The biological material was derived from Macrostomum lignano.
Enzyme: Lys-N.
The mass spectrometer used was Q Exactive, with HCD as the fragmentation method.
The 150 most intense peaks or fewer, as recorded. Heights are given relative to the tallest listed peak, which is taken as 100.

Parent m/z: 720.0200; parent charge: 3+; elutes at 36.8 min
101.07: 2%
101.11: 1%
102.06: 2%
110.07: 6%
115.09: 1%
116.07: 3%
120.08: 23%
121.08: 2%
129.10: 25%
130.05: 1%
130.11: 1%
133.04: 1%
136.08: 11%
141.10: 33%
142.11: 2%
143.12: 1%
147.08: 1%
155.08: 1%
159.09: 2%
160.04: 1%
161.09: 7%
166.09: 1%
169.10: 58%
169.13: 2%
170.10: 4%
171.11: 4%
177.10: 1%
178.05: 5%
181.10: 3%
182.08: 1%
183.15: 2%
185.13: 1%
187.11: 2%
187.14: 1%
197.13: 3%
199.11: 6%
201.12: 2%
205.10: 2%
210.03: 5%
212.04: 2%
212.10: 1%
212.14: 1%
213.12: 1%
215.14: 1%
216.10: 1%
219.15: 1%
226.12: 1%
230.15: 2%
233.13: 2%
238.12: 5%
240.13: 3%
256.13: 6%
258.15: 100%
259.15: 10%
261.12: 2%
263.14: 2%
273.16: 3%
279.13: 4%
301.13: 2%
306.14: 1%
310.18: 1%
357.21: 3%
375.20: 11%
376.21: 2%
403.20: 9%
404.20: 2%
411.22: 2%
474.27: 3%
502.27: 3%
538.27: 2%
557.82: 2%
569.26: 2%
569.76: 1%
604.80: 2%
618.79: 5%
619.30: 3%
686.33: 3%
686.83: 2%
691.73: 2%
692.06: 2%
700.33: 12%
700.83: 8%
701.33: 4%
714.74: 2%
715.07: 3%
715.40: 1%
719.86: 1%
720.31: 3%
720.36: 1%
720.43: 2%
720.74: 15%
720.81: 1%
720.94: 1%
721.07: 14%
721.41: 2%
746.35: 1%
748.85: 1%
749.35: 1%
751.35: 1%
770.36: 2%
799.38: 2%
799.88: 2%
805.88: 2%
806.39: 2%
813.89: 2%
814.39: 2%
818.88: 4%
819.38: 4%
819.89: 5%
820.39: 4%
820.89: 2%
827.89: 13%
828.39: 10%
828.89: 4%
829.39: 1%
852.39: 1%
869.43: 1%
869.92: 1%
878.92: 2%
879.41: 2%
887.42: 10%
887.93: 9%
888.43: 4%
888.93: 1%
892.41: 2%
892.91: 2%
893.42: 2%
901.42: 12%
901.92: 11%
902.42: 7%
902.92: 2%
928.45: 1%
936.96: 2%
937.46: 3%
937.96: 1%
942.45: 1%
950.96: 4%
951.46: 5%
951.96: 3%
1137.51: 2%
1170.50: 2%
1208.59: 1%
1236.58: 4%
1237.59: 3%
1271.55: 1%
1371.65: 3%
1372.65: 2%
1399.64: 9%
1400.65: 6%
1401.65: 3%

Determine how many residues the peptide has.
20 residues.

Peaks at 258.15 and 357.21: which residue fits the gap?
The interval measures 99.06 and matches valine (V), residue mass 99.07.

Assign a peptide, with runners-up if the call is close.
* KTC[Carbamidomethyl]GGAYRNEVYPTGFVPAA - 99%

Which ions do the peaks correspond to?
y3 (258.15), int PA (169.10), int PA-CO (141.10), imm F (120.08), b15++ (827.89), b12++ (700.33), b16++ (901.42), b16++ iso1 (901.92), imm Y (136.08), b15++ iso1 (828.39), y3 iso1 (259.15), int PTGF (403.20), b12 (1399.64), b12++ iso1 (700.83), b16++ iso2 (902.42), y2 (161.09), int PTG (256.13), int PT (199.11), b12 iso1 (1400.65), b15-H2O++ iso2 (819.89), b17++ iso1 (951.46), b11++ (618.79), int PTG-H2O (238.12), b11 (1236.58), b15-H2O++ iso1 (819.38), int PT-CO (171.11), b15++ iso2 (828.89), b17++ (950.96), b15-H2O++ (818.88), int PA iso1 (170.10), b12++ iso2 (701.33), b15-H2O++ iso3 (820.39), a12 (1371.65), y3-H2O (240.13), int PTGFV (502.27), int PT-H2O (181.10), b11++ iso1 (619.30), b11 iso1 (1237.59), y4 (357.21), int VP (197.13), b12 iso2 (1401.65), b17++ iso2 (951.96), b10 (1137.51), int VP-CO (169.13), b16-H2O++ (892.41), b16-H2O++ iso1 (892.91), b16++ iso3 (902.92), int YP-CO (233.13), int VY (263.14), b10++ (569.26), b14++ iso1 (799.88), b14++ (799.38), a12 iso1 (1372.65), int PA-CO iso1 (142.11), imm F iso1 (121.08), int GF (205.10), b2 (230.15), imm E (102.06), b16-H2O++ iso2 (893.42), int YP (261.12), int PTGF iso1 (404.20), b2-NH3 (213.12), int GF-CO (177.10), int TGF (306.14), imm C(cam) (133.04), b13++ iso1 (749.35), b13++ (748.85), a1 (101.11), b15++ iso3 (829.39), b10++ iso1 (569.76), b2-H2O (212.14), b17-NH3++ (942.45), a11 (1208.59)

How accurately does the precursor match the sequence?
Against the calculated m/z of 720.0177, the error is +3.2 ppm.